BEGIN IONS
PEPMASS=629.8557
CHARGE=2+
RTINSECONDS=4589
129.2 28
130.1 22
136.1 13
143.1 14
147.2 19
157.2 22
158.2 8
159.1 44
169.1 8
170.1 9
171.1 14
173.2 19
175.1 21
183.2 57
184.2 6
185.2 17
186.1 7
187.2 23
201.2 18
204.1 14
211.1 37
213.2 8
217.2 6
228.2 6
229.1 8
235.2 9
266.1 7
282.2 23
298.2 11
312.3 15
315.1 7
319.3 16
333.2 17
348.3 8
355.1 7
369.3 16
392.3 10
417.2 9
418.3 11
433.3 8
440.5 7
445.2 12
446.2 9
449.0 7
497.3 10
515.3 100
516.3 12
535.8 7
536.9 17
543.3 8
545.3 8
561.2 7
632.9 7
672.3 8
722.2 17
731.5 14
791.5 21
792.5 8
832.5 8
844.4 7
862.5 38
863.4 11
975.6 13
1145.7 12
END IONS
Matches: {"VSPLAYLPVDGK": "almost certain"}
Chemical formula: C59H95N13O17
Theoretical neutral mass: 1257.6969 Da
Error: -0.0 ppm
Matched intensity: 45%
Bonds covered: 9 of 11
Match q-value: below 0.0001
Protein: Hemerythrin HHE cation binding domain protein (MSMEI_2929, I7FKZ9)
Position in protein: 60-71
Precursor neutral mass: 1257.697 Da
Order not shown by the fragments: V1-S2, Y6-L7
Peak annotations:
515.3	y5
159.1	a2
862.5	y8
129.2	y1-18
187.2	b2
791.5	y7
147.2	y1
536.9	y10^2
319.3	y3
369.3	a4
204.1	y2
136.1	immonium Y
975.6	y9
516.3	y5 M+1
418.3	y4
863.4	y8 M+1
497.3	y5-18
170.1	b2-17
792.5	y7 M+1
169.1	b2-18
844.4	y8-18
266.1	b3-18

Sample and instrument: The analysed material came from Mycolicibacterium smegmatis. Conditions of this sample: material: whole cells; medium: Middlebrook 7H9; time: mid-exponential phase (OD600 0.8); genotype: wild type. Protein cleavage by trypsin. Acquisition instrument: Orbitrap Fusion. MS2 resolution: low (0.5 m/z tolerance).